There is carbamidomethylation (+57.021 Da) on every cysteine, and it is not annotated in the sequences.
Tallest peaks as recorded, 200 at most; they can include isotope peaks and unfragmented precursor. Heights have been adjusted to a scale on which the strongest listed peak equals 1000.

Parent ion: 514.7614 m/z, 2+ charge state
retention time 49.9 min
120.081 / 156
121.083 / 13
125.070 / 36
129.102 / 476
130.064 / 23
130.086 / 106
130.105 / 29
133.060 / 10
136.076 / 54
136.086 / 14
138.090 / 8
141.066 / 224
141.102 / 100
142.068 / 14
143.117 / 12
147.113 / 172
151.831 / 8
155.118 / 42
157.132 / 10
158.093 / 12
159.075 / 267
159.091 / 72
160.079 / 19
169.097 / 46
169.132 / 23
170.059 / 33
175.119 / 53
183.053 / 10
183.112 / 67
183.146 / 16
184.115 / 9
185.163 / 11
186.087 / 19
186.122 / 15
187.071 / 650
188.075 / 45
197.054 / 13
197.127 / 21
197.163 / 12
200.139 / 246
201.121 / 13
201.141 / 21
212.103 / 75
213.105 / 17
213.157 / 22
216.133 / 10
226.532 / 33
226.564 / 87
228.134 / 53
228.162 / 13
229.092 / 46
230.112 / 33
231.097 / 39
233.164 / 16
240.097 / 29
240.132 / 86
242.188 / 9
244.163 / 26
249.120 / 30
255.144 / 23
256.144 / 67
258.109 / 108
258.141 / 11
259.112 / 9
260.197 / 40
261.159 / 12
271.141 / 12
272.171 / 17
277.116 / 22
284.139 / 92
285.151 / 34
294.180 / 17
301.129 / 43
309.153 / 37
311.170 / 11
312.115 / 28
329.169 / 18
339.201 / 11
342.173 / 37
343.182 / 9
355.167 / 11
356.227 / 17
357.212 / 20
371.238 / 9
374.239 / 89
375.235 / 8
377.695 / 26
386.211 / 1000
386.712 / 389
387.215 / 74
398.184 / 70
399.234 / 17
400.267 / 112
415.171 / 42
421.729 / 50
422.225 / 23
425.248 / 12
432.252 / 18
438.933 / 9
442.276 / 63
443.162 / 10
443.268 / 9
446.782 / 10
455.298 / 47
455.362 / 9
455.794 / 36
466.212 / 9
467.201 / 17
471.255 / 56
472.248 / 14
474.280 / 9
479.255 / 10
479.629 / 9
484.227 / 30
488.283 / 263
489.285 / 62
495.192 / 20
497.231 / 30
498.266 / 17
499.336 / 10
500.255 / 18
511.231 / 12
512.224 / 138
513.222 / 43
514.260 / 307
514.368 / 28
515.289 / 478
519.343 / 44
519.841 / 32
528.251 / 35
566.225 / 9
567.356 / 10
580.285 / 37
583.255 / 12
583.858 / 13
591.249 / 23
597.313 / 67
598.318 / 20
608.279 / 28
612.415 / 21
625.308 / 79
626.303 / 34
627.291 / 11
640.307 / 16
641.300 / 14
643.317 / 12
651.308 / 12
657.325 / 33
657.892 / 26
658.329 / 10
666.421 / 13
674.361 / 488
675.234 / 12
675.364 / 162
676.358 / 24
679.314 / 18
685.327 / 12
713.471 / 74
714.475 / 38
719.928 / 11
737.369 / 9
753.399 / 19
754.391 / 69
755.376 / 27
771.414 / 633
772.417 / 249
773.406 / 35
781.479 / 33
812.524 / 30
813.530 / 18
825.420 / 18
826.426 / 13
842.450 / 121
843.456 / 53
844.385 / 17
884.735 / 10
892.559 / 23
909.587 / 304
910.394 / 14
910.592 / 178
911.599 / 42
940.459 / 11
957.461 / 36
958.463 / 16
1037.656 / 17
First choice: ADAPWNNLK
Estimated confidence: 0.99
PTMs: none | Elemental formula: C46H69N13O14 | Bonds covered: 7 of 8
Identified fragments:
129.10,y1-H2O
130.09,y1-NH3
130.11,y1-H2O isotope
141.10,internal-AP-CO
147.11,y1
159.08,a2
159.09,imm(W)
160.08,a2 isotope
169.10,internal-AP
187.07,b2
188.08,b2 isotope
200.14,internal-NL-CO
201.14,internal-NL-CO isotope
228.13,internal-NL
229.09,internal-NN
230.11,a3
240.10,b3-H2O
242.19,y2-H2O
256.14,internal-PW-CO
258.11,b3
259.11,b3 isotope
260.20,y2
284.14,internal-PW
301.13,internal-WN
329.17,y5-NH3^2
356.23,y3-H2O
357.21,y3-NH3
374.24,y3
377.70,y6-NH3^2
386.21,y6^2
386.71,y6^2 isotope
387.22,y6^2 2nd isotope
398.18,internal-PWN
415.17,internal-WNN
421.73,y7^2
471.26,y4-NH3
488.28,y4
489.29,y4 isotope
512.22,internal-PWNN
625.31,internal-PWNNL
674.36,y5
675.36,y5 isotope
754.39,y6-NH3
771.41,y6
772.42,y6 isotope
825.42,y7-NH3
826.43,y7-NH3 isotope
842.45,y7
843.46,y7 isotope
940.46,y8-NH3

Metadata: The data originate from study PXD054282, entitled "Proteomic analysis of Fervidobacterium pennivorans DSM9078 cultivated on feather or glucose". Sample from Fervidobacterium pennivorans DSM 9078. The sample: strain: DSM 9078; genome: CP003260. Protease for the digest: trypsin. The instrument in this experiment was Orbitrap Exploris 480.